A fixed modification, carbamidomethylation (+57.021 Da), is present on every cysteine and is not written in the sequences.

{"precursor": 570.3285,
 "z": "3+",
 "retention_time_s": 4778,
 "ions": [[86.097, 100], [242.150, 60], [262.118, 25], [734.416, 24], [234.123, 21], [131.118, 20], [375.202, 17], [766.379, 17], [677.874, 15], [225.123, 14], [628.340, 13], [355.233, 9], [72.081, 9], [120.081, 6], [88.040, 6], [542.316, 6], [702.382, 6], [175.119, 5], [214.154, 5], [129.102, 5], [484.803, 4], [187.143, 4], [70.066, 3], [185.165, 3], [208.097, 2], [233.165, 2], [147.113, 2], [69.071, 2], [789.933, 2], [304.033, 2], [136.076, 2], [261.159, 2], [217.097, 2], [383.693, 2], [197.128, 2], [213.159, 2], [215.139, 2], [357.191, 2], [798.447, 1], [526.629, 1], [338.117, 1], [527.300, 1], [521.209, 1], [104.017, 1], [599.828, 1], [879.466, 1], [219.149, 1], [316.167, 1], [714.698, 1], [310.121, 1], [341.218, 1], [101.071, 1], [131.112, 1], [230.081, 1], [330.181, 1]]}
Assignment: IQIVGDDLLVTNPRR
Confidence: high, 99%
Lower-ranked matches: n/a
Molecular formula: C74H129N23O23
Theoretical neutral mass: 1707.9632 Da
Precursor mass error: +0.3 ppm
Matched intensity: 64%
Taxon: Cryptococcus neoformans
Residues the ladder does not order: L8-T11, N12-R14
Peaks accounted for: immonium L/I = 86.097 | b(2) = 242.150 | y(13)++ = 734.416 | y(12)++ = 677.874 | b(2)-NH3 = 225.123 | y(11)++ = 628.340 | b(3) = 355.233 | immonium V = 72.081 | immonium D = 88.040 | y(4) = 542.316 | y(1) = 175.119 | a(2) = 214.154 | y(8)++ = 484.803 | immonium P = 70.066 | int. IV-CO = 185.165 | y(14)-NH3++ = 789.933 | int. IV = 213.159 | y(14)++ = 798.447 | y(10)++ = 599.828 | int. QIV = 341.218 | immonium Q = 101.071

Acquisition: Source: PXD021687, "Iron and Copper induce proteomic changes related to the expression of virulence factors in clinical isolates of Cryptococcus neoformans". Material from Cryptococcus neoformans VNI was analysed. Sample conditions: strain: clinical isolate 2807 (VNI); material: cytoplasmic protein extract of yeast cells; medium: minimal medium. Protease: trypsin. These spectra were measured on Q Exactive HF.